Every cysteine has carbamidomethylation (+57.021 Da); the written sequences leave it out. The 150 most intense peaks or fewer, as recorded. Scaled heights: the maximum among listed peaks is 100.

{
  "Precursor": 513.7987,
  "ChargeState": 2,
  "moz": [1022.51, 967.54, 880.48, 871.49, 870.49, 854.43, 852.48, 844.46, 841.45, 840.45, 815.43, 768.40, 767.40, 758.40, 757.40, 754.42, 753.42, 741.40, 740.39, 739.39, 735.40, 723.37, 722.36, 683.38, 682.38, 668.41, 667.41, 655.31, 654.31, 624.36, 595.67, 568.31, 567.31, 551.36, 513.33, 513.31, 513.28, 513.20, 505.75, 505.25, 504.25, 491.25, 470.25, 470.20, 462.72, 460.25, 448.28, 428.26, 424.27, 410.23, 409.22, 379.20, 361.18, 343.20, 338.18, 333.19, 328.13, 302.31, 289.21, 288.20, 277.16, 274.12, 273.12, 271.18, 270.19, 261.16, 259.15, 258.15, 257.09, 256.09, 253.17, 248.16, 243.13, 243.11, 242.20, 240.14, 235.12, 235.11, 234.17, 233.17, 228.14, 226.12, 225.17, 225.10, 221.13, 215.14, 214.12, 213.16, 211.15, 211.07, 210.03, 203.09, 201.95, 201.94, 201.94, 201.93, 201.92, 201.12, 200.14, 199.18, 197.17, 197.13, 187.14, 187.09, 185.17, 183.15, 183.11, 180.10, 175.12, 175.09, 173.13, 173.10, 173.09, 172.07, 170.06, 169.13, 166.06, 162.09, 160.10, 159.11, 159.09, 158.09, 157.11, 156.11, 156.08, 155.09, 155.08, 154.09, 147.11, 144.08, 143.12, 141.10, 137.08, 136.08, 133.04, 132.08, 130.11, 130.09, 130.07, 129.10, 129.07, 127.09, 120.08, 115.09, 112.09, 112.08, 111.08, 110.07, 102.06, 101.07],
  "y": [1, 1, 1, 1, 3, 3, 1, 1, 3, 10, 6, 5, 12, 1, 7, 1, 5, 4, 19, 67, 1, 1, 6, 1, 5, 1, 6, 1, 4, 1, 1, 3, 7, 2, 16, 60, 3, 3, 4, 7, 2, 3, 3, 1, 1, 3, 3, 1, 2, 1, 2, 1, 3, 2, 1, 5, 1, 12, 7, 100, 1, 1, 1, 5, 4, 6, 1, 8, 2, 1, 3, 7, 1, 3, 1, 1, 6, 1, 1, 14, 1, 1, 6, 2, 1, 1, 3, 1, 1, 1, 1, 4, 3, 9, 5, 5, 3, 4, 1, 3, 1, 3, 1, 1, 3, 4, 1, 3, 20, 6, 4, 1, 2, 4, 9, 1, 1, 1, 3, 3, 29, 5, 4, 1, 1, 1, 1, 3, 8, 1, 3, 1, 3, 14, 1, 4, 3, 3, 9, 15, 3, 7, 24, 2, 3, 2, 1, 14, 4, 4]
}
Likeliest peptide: RIPWADLR
Confidence: highly likely, 90%
Monoisotopic mass: 1025.5770 Da
Precursor mass error: +5.6 ppm
Matched intensity: 37%
Protein match: NLR family pyrin domain containing 13 (NLRP13, G3MYV6)
Protein positions: 48-55
Species: Bos taurus
Order not fixed by the main ion series: P3-A5
Fragment annotation: 175.12 y1, 288.20 y2, 757.40 y6, 379.20 y6++, 870.49 y7, 270.19 b2, 624.36 b5, 739.39 b6, 852.48 b7, 157.11 y1-H2O, 158.09 y1-NH3, 271.18 y2-NH3, 253.17 b2-NH3, 722.36 b6-NH3, 242.20 a2, 470.20 int. PWAD, 112.09 immonium R-NH3, 159.09 immonium W, 160.10 immonium W iso1, 289.21 y2 iso1, 723.37 b6-NH3 iso1, 740.39 b6 iso1, 741.40 b6 iso2, 758.40 y6 iso1, 871.49 y7 iso1

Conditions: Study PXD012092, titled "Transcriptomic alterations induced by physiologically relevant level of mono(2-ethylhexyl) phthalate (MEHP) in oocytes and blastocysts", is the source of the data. Organism: Bos taurus. Experimental condition: material: in vitro matured oocytes (pool of 200). Enzyme used for proteolysis: trypsin. The instrument was Q Exactive.